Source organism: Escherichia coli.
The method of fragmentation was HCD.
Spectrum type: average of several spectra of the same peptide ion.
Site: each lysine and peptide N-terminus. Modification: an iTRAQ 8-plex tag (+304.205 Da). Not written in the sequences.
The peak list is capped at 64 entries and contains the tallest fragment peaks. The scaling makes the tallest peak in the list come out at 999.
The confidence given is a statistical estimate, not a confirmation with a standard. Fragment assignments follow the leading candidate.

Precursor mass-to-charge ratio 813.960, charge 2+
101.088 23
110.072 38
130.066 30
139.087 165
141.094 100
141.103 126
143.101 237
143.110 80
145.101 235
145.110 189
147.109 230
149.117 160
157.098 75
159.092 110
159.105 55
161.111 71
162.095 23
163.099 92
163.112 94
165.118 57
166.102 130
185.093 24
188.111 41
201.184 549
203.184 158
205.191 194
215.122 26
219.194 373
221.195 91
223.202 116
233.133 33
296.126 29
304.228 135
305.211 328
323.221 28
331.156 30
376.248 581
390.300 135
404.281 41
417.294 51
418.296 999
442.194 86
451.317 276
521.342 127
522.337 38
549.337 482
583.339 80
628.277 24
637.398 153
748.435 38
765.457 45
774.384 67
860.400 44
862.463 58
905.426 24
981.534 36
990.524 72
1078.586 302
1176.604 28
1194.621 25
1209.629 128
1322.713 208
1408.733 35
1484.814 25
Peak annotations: 451.317 (y1), 637.398 (y2), 765.457 (y3), 981.534 (y5), 1078.586 (y6), 1209.629 (y7), 418.296 (b1), 549.337 (b2), 862.463 (b5), 990.524 (b6), 1176.604 (b7), 748.435 (y3-NH3), 390.300 (a1), 521.342 (a2), 442.194 (int. PSEQ), 628.277 (int. PSEQW), 159.092 (Imm-W), 305.211 (tag ion), 522.337 (a2 13C)
Call: LMPSEQWK
Chance of being right: 0.99
Modifications: only the fixed ones
Formula: C60[13C]14H119N17[15N]2O19S
Share of listed intensity explained: 40%
Protein match: Xanthine-guanine phosphoribosyltransferase (gpt, P0A9M5)
Species: Escherichia coli
Order not shown by the fragments: S4-E5